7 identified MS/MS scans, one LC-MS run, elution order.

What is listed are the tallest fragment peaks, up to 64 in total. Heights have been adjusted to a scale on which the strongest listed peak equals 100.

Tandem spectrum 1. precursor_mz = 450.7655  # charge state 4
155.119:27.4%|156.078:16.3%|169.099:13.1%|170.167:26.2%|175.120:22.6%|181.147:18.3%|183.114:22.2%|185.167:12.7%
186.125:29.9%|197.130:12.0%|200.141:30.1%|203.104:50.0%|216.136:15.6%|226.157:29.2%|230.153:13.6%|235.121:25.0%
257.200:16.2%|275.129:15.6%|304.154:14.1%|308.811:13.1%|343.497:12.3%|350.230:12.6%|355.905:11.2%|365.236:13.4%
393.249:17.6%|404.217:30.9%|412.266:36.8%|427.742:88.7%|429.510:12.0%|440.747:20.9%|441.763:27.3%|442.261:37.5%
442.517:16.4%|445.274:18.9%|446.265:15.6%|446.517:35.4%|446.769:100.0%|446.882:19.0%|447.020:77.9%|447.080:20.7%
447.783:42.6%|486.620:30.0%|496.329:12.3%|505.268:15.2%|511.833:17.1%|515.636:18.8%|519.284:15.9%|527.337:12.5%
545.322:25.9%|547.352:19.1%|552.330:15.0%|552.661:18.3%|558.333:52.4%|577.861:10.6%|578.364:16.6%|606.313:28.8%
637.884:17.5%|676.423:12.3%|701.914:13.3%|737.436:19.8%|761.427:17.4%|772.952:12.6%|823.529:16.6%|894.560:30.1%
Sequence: KAPAKKKGAAAATSSKTPS (confidence 90%)
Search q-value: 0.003 | Protein's organism: Homo sapiens | Observed mass: 1799.033 Da
Explained peaks:
203.104 y2
304.154 y3
519.284 y5
606.313 y6
200.141 b2
496.329 b5
511.833 b11^2
547.352 b12^2
365.236 b12^3
183.114 b2-NH3
446.265 precursor-H2O^4
446.517 precursor-NH3^4

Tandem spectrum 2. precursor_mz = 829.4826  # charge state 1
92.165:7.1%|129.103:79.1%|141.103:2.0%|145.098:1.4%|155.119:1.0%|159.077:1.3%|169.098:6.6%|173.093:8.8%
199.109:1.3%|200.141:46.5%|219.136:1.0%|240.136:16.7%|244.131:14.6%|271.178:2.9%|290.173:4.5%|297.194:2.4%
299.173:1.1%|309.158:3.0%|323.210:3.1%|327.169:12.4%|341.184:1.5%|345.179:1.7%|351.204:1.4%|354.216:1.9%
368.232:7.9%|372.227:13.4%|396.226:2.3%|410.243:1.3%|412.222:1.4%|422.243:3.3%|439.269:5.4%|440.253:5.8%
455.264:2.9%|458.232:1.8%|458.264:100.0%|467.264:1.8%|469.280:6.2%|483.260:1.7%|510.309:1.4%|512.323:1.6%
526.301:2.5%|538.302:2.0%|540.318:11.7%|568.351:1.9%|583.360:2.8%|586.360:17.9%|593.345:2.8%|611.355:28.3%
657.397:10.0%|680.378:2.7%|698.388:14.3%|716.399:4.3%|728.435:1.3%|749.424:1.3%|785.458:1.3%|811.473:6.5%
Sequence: TAAKPAASI (confidence 99%)
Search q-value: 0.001 | Protein's organism: Homo sapiens | Observed mass: 828.475 Da
Explained peaks:
219.136 y2
290.173 y3
458.264 y5
586.360 y6
657.397 y7
728.435 y8
173.093 b2
244.131 b3
372.227 b4
469.280 b5
540.318 b6
611.355 b7
698.388 b8
440.253 y5-H2O
568.351 y6-H2O
354.216 b4-H2O
593.345 b7-H2O
680.378 b8-H2O
145.098 a2
512.323 a6
583.360 a7
811.473 precursor-H2O
141.103 int(PA-CO)
159.077 int(AS)
169.098 int(PA)
200.141 int(AK)
240.136 int(PAA)
271.178 int(AAK)
297.194 int(AKP)
327.169 int(PAAS)
368.232 int(AAKP)

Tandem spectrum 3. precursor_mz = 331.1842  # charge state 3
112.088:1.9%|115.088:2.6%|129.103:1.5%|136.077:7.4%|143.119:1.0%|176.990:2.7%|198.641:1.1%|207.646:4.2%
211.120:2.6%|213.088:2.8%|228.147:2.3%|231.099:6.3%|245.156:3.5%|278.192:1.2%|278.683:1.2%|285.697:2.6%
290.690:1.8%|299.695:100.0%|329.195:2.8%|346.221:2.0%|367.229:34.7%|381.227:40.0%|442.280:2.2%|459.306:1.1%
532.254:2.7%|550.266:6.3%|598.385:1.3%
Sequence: ARTIRYPD (confidence 99%)
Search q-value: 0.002 | Observed mass: 990.531 Da
Explained peaks:
231.099 y2
550.266 y4
228.147 b2
329.195 b3
442.280 b4
598.385 b5
299.695 b5^2
381.227 b6^2
213.088 y2-H2O
532.254 y4-H2O
211.120 b2-NH3
290.690 b5-H2O^2
112.088 imm R-NH3
136.077 imm Y

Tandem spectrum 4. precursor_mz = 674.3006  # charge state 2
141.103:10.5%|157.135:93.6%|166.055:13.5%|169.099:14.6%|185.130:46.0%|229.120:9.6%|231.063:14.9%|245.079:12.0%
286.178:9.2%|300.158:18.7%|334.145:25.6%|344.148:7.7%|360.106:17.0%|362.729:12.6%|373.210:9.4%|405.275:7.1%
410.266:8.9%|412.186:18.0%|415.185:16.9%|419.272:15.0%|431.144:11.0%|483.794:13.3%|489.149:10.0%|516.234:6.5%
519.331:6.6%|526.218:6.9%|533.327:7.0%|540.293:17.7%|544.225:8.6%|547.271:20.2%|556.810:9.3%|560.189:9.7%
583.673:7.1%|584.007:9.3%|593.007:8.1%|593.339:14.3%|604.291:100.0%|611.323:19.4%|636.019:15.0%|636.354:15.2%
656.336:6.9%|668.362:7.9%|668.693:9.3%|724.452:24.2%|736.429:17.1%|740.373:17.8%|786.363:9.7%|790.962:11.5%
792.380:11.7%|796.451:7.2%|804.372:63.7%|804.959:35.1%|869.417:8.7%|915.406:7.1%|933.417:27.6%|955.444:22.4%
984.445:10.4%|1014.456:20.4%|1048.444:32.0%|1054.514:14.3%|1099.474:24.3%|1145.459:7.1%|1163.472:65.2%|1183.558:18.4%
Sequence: ALDDEEAGGRPAM(+15.99) (confidence 99%)
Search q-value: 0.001 | Protein's organism: Homo sapiens | Observed mass: 1346.587 Da
Explained peaks:
166.055 y1
334.145 y3
547.271 y5
604.291 y6
804.372 y8
933.417 y9
1048.444 y10
1163.472 y11
185.130 b2
300.158 b3
415.185 b4
544.225 b5
1014.456 b10
540.293 y6-CH4SO
740.373 y8-CH4SO
786.363 y8-H2O
869.417 y9-CH4SO
915.406 y9-H2O
984.445 y10-CH4SO
1099.474 y11-CH4SO
1145.459 y11-H2O
526.218 b5-H2O
157.135 a2
516.234 a5
141.103 int(PA-CO)
169.099 int(PA)
229.120 int(LD)
231.063 int(DD)
245.079 int(DE)
344.148 int(LDD)
360.106 int(DDE)
489.149 int(DDEE)

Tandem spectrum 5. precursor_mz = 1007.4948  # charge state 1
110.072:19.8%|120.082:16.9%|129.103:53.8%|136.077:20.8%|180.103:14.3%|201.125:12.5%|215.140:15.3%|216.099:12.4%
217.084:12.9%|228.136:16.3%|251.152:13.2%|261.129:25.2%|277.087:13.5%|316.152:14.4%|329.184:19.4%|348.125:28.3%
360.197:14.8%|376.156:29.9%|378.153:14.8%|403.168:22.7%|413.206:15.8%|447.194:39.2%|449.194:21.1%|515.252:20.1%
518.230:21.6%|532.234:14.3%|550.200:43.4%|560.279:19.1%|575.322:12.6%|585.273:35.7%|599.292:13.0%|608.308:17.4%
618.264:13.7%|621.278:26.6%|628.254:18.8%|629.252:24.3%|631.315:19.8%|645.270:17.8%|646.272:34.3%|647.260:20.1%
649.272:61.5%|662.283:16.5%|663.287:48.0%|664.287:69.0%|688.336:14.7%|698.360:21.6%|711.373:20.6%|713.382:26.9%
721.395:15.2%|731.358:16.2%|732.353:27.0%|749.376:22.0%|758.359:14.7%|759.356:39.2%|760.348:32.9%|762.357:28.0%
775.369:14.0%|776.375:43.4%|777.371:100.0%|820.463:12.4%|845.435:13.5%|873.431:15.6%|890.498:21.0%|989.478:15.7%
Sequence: AMAEM(+15.99)VLQV (confidence 85%) / AM(+15.99)AEMVLQV (confidence 5%)
The doubt is over which residue is modified.
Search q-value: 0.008 | Protein's organism: Homo sapiens | Observed mass: 1006.488 Da
Explained peaks (best match):
403.168 b4
550.200 b5
649.272 b6
762.357 b7
228.136 y2-H2O
585.273 b6-CH4SO
989.478 precursor-H2O

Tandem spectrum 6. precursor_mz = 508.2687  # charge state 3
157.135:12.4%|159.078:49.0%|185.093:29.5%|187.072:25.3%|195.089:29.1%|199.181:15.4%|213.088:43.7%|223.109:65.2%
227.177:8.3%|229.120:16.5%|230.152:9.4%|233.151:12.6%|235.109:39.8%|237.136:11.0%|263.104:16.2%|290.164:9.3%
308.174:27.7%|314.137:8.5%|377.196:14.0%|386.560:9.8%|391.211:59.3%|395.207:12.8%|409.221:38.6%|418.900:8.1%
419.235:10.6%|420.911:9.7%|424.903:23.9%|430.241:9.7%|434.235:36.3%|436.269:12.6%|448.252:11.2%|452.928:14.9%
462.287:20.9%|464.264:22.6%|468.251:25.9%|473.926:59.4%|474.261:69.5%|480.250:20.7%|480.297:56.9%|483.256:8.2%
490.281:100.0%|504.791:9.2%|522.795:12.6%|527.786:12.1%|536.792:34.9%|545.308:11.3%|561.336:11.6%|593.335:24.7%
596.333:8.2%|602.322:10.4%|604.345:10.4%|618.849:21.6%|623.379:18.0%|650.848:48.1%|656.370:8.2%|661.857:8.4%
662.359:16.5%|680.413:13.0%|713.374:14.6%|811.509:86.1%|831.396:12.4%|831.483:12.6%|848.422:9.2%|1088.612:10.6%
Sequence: PDTKEM(+15.99)LKLLDFG (confidence 99%)
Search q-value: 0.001 | Protein's organism: Homo sapiens | Observed mass: 1521.784 Da
Explained peaks:
223.109 y2
713.374 y12^2
213.088 b2
314.137 b3
831.396 b7
480.250 b8^2
536.792 b9^2
593.335 b10^2
650.848 b11^2
468.251 y8-NH3^2
596.333 y10-H2O^2
527.786 b9-H2O^2
185.093 a2

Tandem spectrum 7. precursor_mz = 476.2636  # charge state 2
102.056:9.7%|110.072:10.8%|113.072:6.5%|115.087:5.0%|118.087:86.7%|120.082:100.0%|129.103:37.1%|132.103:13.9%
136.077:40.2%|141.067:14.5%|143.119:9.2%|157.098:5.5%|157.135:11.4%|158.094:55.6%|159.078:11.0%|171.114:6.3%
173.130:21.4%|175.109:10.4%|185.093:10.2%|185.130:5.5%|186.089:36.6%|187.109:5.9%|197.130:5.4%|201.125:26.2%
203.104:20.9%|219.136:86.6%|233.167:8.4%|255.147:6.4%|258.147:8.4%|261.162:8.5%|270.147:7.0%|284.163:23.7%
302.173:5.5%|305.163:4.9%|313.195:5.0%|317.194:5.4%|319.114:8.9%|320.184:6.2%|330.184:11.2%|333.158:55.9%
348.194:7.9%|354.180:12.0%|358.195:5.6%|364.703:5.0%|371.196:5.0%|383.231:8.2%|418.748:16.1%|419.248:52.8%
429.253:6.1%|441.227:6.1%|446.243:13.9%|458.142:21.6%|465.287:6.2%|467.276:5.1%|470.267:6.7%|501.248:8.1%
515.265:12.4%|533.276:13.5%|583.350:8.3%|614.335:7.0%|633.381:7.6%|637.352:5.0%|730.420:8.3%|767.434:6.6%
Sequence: NAFLSVTTV (confidence 99%)
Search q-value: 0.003 | Protein's organism: Homo sapiens | Observed mass: 950.513 Da
Explained peaks:
118.087 y1
219.136 y2
320.184 y3
419.248 y4
186.089 b2
333.158 b3
446.243 b4
533.276 b5
201.125 y2-H2O
302.173 y3-H2O
515.265 b5-H2O
614.335 b6-H2O
158.094 a2
305.163 a3
175.109 int(TT-CO)
185.093 int(TT-H2O)
187.109 int(SV)
203.104 int(TT)
233.167 int(FL-CO)
261.162 int(FL)
330.184 int(FLS-H2O)
348.194 int(FLS)
120.082 imm F

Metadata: The sample was obtained from Homo sapiens. The study asks how aberrant SUMOylation shapes the HLA class-I immunopeptidome of lymphoma and other cancer cells. A panel of lymphoma cell lines was profiled by HLA-I ligandomics, and selected lines were treated with the SUMOylation inhibitor subasumstat (TAK-981), IFN-gamma or both. This deposit holds a single HLA class-I ligand run from one untreated panel cell line. Conditions of this sample: strain: Karpas-1106P; material: cells (cell line); health: primary mediastinal large B-cell lymphoma; extract: HLA class-I bound peptides (W6/32 immunopurification). Digestion: none; peptides measured without protease treatment. MS2 spectra: HCD, acquired on Q Exactive.